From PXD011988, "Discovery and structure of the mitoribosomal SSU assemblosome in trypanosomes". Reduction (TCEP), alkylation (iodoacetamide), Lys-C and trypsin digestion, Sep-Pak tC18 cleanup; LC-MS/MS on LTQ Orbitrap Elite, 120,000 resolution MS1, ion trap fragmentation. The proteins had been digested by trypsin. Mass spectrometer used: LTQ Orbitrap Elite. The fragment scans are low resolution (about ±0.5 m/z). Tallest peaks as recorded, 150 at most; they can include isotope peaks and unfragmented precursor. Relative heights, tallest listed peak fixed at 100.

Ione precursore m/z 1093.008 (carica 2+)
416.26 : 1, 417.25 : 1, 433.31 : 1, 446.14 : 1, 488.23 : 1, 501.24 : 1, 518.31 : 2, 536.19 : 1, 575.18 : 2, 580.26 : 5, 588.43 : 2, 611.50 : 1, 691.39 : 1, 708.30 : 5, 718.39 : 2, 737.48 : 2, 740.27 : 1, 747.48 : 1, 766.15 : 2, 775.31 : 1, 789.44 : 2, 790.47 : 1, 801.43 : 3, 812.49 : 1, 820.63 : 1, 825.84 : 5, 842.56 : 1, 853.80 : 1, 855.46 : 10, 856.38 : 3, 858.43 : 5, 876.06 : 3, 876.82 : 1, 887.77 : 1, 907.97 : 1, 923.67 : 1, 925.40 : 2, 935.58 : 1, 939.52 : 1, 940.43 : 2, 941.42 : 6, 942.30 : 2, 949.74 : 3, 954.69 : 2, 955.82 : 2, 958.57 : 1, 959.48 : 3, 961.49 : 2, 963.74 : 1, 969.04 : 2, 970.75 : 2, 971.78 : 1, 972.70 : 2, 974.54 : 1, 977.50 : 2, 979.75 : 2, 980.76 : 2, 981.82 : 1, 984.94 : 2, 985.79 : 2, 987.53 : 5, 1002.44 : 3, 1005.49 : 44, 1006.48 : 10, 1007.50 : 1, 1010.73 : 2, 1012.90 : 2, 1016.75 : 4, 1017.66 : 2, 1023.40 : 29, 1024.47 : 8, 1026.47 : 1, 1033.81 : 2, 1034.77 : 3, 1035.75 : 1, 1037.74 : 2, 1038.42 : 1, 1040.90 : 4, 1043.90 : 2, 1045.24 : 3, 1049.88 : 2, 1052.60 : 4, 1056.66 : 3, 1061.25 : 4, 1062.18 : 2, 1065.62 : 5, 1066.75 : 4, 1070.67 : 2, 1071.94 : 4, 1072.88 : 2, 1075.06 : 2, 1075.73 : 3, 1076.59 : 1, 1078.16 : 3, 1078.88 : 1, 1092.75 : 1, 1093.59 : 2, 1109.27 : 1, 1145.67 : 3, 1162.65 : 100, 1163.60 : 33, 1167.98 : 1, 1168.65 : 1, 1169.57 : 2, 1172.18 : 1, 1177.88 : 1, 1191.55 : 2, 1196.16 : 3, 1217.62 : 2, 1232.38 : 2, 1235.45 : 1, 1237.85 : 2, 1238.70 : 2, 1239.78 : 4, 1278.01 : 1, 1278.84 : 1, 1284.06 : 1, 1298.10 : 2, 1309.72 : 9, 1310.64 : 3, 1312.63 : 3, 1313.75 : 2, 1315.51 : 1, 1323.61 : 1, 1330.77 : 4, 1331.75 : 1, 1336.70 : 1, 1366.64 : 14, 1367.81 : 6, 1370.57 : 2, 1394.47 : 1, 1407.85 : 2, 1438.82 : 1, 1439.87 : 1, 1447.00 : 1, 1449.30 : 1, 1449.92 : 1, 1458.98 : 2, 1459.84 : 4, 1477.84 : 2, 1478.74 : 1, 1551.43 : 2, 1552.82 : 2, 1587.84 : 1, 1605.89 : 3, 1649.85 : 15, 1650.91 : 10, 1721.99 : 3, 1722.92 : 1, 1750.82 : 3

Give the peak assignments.
580.26: y4 | 708.30: y5 +Q | 855.46: y6 +F | 1065.62: y8 +PL | 1162.65: y9 +P | 1309.72: y10 +F | 1366.64: y11 +G | 1649.85: y13 +PW | 1750.82: y14 +T | 876.06: y14 2+ | 1023.40: b9 | 1217.62: b11 +PP | 1330.77: b12 +L | 1477.84: b13 +F | 1605.89: b14 +Q | 1145.67: y9-NH3 | 518.31: b5-H2O | 801.43: b7-H2O | 858.43: b8-H2O | 1005.49: b9-H2O | 1312.63: b12-H2O | 1459.84: b13-H2O | 856.38: y6 isotope | 1006.48: b9-H2O isotope | 1024.47: b9 isotope | 1066.75: y8 isotope | 1163.60: y9 isotope | 1310.64: y10 isotope | 1313.75: b12-H2O isotope | 1331.75: b12 isotope | 1367.81: y11 isotope | 1478.74: b13 isotope | 1650.91: y13 isotope

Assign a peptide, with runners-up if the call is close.
SEAM(ox)TPWGFPPLFQFEER
Estimated probability: 99%

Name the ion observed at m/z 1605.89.
Identity of m/z 1605.89: b14 - the first 14 residues (SEAMTPWGFPPLFQ), charge 1+.

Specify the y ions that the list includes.
y4, y5, y6, y8, y9, y10, y11, y13 and y14.